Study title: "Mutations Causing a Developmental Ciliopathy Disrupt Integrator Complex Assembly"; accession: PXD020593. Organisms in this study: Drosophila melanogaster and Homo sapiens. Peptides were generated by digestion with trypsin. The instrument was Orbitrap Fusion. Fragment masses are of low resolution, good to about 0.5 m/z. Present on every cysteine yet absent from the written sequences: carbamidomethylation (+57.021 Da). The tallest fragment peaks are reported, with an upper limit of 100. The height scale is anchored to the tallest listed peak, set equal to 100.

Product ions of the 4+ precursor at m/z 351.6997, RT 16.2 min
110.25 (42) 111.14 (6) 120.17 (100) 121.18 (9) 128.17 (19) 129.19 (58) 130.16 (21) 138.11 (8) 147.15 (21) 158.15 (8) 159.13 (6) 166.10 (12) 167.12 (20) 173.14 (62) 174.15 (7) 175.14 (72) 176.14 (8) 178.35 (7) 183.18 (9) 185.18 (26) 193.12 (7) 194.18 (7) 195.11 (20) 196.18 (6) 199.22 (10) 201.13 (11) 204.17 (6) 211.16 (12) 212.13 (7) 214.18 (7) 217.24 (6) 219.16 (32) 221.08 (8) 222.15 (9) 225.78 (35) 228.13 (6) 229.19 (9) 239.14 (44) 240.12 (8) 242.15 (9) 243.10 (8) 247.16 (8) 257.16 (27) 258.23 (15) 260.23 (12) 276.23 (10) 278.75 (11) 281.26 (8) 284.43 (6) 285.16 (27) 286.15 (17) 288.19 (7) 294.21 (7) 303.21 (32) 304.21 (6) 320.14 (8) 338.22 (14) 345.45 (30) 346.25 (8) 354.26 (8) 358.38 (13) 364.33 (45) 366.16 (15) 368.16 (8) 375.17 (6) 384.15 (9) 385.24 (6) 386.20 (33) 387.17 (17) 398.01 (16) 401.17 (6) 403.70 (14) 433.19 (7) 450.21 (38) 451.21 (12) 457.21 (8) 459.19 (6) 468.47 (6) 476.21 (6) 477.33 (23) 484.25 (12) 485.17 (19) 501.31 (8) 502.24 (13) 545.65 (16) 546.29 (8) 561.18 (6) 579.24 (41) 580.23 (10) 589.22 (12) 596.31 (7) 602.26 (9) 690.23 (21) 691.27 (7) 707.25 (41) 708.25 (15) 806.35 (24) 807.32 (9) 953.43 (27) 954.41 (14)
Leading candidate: LVTHFVQEFKR
Match probability: 0.99
PTMs: none; Chemical formula: C66H102N18O16; Calculated monoisotopic mass: 1402.7721 Da; Explained intensity: 36%; Bonds covered: 9 of 10; Protein match: Heat shock 70 kDa protein cognate 4 (Hsc70-4, P11147); Position in protein: 237-247; Protein's organism: Drosophila melanogaster
Assignments:
m/z 120.17: immonium F
m/z 175.14: y1
m/z 185.18: a2
m/z 195.11: b2-H2O
m/z 285.16: y2-H2O
m/z 303.21: y2
m/z 354.26: y5 2+
m/z 364.33: y8 3+
m/z 403.70: y6 2+
m/z 450.21: y3
m/z 477.33: y7 2+
m/z 545.65: y8 2+
m/z 561.18: y4-H2O
m/z 579.24: y4
m/z 580.23: y4 iso1
m/z 596.31: y9 2+
m/z 707.25: y5
m/z 708.25: y5 iso1
m/z 806.35: y6
m/z 807.32: y6 iso1
m/z 953.43: y7